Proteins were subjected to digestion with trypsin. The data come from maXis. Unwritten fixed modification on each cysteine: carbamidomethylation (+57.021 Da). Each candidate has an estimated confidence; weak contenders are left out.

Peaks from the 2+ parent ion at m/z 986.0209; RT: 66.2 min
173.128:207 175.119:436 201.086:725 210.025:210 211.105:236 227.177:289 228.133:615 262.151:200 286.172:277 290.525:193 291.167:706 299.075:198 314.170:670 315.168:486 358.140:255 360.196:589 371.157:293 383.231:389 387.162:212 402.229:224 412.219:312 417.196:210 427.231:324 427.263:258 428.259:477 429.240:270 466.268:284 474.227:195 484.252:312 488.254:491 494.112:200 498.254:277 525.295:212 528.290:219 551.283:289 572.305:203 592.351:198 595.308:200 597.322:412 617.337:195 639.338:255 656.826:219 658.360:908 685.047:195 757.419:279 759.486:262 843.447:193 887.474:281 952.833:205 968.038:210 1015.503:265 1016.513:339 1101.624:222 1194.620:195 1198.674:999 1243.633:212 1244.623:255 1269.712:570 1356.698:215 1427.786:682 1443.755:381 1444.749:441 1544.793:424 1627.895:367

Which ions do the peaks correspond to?
y1 (175.119) | y3 (360.196) | y4 (488.254) | y6 (658.360) | y7 (757.419) | y9 (1015.503) | y11 (1243.633) | y12 (1356.698) | y13 (1443.755) | y14 (1544.793) | b2 (201.086) | b3 (314.170) | b4 (427.263) | b8 (843.447) | b6-18 (597.322) | a3 (286.172) | int(TSLD) (417.196) | int(IQGQ) (427.231) | y9+i (1016.513) | y13+i (1444.749)

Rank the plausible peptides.
EAILTSLDLEEVGIQGQR (prob. 0.99)
Looks chimeric with: LNLSISAAPQVDTTGLVLR [z=2] - b2 (228.133) | y10 (1101.624) | y11 (1198.674) | y12 (1269.712) | y14 (1427.786) | y16 (1627.895)